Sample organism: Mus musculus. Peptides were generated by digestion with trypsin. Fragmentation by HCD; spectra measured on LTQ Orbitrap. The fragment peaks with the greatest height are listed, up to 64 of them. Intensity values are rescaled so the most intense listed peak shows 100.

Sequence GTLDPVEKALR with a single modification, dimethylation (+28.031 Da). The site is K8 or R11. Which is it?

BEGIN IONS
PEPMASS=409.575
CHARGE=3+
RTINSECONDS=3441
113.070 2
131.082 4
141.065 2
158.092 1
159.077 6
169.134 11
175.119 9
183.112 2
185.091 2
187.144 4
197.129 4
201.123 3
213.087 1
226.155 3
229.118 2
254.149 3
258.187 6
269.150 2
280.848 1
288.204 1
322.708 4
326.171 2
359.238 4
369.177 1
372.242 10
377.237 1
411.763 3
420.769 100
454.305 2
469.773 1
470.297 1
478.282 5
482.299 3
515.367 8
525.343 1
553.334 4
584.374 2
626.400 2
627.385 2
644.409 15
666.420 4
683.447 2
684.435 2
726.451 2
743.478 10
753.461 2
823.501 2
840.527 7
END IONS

Agreement with y1 at 175.119, y2 at 288.204 and y3 at 359.238 is found for K8 but not for R11. K8 is the modified position, so the peptide reads GTLDPVEK(me2)ALR.

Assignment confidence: 0.90
Identified fragments: a2 (131.08); b2-H2O (141.07); y1-NH3 (158.09); b2 (159.08); internal PV-CO (169.13); y1 (175.12); internal DP-CO (185.09); internal PV (197.13); internal LD-CO (201.12); internal DP (213.09); internal LD (229.12); b3-H2O (254.15); y4++ (258.19); y2 (288.20); y5++ (322.71); internal LDP (326.17); y3 (359.24); b4-H2O (369.18); y6++ (372.24); y7-H2O++ (411.76); y7++ (420.77); y8-NH3++ (469.77); internal EK(me2)AL (470.30); y8++ (478.28); internal PVEK(me2) (482.30); y4 (515.37); internal PVEK(me2)A (553.33); y5-H2O (626.40); y5-NH3 (627.39); y5 (644.41); internal PVEK(me2)AL (666.42); y6-NH3 (726.45); y6 (743.48); y7-NH3 (823.50); y7 (840.53)